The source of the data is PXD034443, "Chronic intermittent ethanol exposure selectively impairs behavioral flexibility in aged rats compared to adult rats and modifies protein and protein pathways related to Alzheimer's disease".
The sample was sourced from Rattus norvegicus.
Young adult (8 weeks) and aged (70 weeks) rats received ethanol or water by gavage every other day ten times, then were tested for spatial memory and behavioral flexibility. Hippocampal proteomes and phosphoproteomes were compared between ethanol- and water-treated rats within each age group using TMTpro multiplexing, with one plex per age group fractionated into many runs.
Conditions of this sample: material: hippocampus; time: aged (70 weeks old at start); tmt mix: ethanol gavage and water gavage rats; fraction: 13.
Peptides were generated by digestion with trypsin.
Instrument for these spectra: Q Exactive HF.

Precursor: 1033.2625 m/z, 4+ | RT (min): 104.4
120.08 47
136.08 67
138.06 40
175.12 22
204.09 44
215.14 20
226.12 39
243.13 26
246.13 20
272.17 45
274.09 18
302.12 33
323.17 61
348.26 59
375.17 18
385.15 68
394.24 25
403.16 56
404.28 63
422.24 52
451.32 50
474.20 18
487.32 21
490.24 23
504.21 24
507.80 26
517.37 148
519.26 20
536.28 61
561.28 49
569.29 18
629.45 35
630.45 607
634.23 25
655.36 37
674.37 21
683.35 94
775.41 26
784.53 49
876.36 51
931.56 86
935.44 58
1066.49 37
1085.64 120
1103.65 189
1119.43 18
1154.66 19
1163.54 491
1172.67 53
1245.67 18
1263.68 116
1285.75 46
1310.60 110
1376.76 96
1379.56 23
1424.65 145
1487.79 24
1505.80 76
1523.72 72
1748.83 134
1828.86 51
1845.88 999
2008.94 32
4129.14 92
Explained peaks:
1845.88 y16
630.45 b3
1163.54 y10
1103.65 b8
517.37 b2
1424.65 y12
1748.83 y15
1085.64 b8-H2O
1263.68 b9
1310.60 y11
1376.76 b10
683.35 PPQVNF internal
931.56 b6
1505.80 b11
1523.72 y13
385.15 C[Carbamidomethyl]IE-H2O internal
136.08 Y immonium
404.28 b1
323.17 PPQ internal
536.28 PPQVN internal
935.44 y8
403.16 C[Carbamidomethyl]IE internal
422.24 PPQV internal
1828.86 y16-NH3
784.53 b5
561.28 y5
120.08 F immonium
272.17 y2
226.12 PQ internal
1066.49 y9
302.12 PGM[Oxidation] internal
2008.94 y17
775.41 y7
243.13 IE internal
634.23 PGM[Oxidation]TAC[Carbamidomethyl] internal
1487.79 b11-H2O
504.21 IEC[Carbamidomethyl]T internal
490.24 y4
175.12 y1
674.37 y6
215.14 TL internal
474.20 AC[Carbamidomethyl]IE internal
375.17 C[Carbamidomethyl]TL internal
1245.67 b9-H2O
Suggested sequence: [TMTpro]-VILPGM[Oxidation]TAC[Carbamidomethyl]IEC[Carbamidomethyl]TLELYPPQVNFPMC[Carbamidomethyl]TIASMPR, high, 99%
Monoisotopic mass: 4129.0214 Da | Mass error: -0.1 ppm | Explained intensity: 87% | Bond coverage: 24 of 32 | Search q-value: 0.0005 | Protein: NEDD8-activating enzyme E1 catalytic subunit (Uba3, Q99MI7) | Residues: 212-244 | Protein's organism: Rattus norvegicus | Neutral mass: 4129.021 Da